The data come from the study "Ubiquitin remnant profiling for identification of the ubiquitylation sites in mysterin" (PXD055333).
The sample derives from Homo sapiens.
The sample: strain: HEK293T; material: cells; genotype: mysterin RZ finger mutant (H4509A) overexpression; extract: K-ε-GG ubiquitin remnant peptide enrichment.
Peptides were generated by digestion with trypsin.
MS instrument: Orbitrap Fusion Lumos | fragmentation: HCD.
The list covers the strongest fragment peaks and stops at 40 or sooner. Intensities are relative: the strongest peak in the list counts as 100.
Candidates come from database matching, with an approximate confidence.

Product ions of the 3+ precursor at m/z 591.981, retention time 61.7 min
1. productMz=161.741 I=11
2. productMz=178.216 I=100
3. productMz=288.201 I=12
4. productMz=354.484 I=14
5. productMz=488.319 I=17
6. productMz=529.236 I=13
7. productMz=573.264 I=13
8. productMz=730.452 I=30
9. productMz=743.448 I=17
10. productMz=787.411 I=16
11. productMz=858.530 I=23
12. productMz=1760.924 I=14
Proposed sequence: C[+57.0215]QGNLETLQK[+114.0429]TVLR (0.90)
Elemental formula: C73H128N24O25S; Bond coverage: 4 of 13; Protein: General transcription and DNA repair factor IIH helicase subunit XPD (ERCC2, P18074); Protein positions: 259-272; Species: Homo sapiens; Measured neutral mass: 1772.921 Da; Order not fixed by the main ion series: C1-L8, T11-V12, L13-R14
Ions assigned:
1. productMz=161.741 I=11 ann=?
2. productMz=178.216 I=100 ann=?
3. productMz=288.201 I=12 ann=y(2)
4. productMz=354.484 I=14 ann=?
5. productMz=488.319 I=17 ann=y(4)
6. productMz=529.236 I=13 ann=?
7. productMz=573.264 I=13 ann=?
8. productMz=730.452 I=30 ann=y(5)
9. productMz=743.448 I=17 ann=?
10. productMz=787.411 I=16 ann=?
11. productMz=858.530 I=23 ann=y(6)
12. productMz=1760.924 I=14 ann=?